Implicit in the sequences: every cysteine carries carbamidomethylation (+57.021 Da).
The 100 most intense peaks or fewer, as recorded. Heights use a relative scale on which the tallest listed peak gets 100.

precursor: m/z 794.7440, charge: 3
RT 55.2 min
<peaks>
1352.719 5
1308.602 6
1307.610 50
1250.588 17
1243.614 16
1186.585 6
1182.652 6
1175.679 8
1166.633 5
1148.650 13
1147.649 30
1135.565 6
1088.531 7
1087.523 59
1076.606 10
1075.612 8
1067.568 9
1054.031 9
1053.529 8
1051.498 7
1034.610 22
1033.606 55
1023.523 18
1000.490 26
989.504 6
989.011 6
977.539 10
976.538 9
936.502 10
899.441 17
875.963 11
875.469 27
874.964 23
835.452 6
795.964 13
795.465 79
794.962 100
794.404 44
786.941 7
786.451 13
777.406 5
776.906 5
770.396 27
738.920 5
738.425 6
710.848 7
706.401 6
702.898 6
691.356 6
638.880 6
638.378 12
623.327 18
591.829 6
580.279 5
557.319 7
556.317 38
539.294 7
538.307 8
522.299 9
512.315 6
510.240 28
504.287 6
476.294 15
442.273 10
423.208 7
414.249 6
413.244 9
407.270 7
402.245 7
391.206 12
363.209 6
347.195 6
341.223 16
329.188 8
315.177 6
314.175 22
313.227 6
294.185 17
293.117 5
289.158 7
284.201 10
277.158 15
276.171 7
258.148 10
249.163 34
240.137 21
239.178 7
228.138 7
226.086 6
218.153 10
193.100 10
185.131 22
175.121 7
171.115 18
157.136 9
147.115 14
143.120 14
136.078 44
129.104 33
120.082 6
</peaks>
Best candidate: IYENNPVEAWVNHDQLLEAK - secure
Mods: none | Theoretical neutral mass: 2381.1652 Da | Mass error: +18.9 ppm | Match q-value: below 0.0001 | Residues whose order the peaks leave open: I1-Y2, P6-V7, E8-A9, N12-L17
Fragment ions: 129.104 y1-H2O, 136.078 Imm-Y, 147.115 y1, 218.153 y2, 249.163 a2, 277.158 b2, 329.188 y3-H2O, 347.195 y3, 442.273 y4-H2O, 776.906 y13^2+, 777.406 y13^2+ 13C, 874.964 y15^2+, 875.469 y15^2+ 13C, 875.963 y15^2+ 13C2, 936.502 y8-NH3, 989.011 y17^2+, 989.504 y17^2+ 13C, 1053.529 y18^2+, 1054.031 y18^2+ 13C, 1067.568 y9, 1166.633 y10, 1352.719 y11

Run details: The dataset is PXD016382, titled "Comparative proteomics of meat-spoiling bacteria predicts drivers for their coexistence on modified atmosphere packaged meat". Sample conditions: material: bacterial cells; medium: meat simulation medium; time: exponential growth phase. For digestion, trypsin was used. Run on Q Exactive HF-X, fragmented with HCD.